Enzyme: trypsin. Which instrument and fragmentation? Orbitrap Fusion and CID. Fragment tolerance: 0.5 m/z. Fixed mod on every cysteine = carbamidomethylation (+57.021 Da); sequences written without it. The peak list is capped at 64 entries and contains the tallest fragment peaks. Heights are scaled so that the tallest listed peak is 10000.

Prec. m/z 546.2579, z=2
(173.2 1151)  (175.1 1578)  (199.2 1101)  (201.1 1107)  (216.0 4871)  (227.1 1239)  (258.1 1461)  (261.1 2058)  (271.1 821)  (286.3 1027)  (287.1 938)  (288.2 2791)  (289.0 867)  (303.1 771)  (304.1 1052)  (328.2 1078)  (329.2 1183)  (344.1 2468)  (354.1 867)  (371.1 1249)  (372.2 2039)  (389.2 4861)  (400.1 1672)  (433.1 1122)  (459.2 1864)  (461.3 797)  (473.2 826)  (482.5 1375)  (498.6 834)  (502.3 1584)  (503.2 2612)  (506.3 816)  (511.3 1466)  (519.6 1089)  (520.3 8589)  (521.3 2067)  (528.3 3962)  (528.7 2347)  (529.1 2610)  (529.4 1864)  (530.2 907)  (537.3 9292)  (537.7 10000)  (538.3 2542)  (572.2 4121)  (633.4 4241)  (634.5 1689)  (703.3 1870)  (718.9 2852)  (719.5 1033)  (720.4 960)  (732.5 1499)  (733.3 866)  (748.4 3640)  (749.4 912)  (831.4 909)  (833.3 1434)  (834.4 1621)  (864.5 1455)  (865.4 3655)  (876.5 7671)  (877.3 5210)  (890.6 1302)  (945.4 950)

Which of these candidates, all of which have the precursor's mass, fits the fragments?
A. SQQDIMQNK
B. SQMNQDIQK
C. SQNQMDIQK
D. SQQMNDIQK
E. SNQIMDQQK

A, SQQDIMQNK. Counting the matched b and y ions gives 14 for A, 6 for B, 6 for C, 7 for D and 3 for E.

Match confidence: 99%
Peak identities: [(216.0, "b2"), (261.1, "y2"), (344.1, "b3"), (372.2, "y3-NH3"), (389.2, "y3"), (459.2, "b4"), (503.2, "y4-NH3 or y8++"), (520.3, "y4"), (521.3, "y4 iso1"), (537.3, "parent-H2O++"), (572.2, "b5"), (633.4, "y5"), (634.5, "y5 iso1"), (703.3, "b6"), (748.4, "y6"), (749.4, "y6 iso1"), (831.4, "b7"), (876.5, "y7"), (877.3, "y7 iso1"), (945.4, "b8")]